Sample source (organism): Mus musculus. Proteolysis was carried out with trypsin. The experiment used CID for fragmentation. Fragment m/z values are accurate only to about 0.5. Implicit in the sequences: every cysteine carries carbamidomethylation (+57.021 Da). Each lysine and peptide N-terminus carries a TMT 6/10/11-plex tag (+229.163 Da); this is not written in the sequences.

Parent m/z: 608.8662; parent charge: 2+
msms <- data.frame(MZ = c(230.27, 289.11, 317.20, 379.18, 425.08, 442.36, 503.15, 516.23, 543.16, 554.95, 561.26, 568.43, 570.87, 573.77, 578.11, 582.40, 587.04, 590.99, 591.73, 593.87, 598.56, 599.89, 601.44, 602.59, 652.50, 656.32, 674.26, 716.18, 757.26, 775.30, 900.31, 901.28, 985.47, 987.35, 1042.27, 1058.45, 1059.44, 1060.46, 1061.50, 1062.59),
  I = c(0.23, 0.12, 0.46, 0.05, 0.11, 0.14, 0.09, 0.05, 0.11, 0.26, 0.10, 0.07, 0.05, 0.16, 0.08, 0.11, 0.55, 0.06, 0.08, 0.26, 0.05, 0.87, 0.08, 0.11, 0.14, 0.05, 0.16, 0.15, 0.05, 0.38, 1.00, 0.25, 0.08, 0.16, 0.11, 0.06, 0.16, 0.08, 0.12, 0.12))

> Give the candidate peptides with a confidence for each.
1. SPFITPIGR | 99%

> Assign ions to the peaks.
a1 (289.11), b1 (317.20), y4-17 (425.08), y5 or b3-18 (543.16), b3 (561.26), precursor-18(2+) (599.89), b4 (674.26), b5-18 (757.26), b5 (775.30), y8 (900.31), y8 isotope (901.28), b7 (985.47), b8 (1042.27)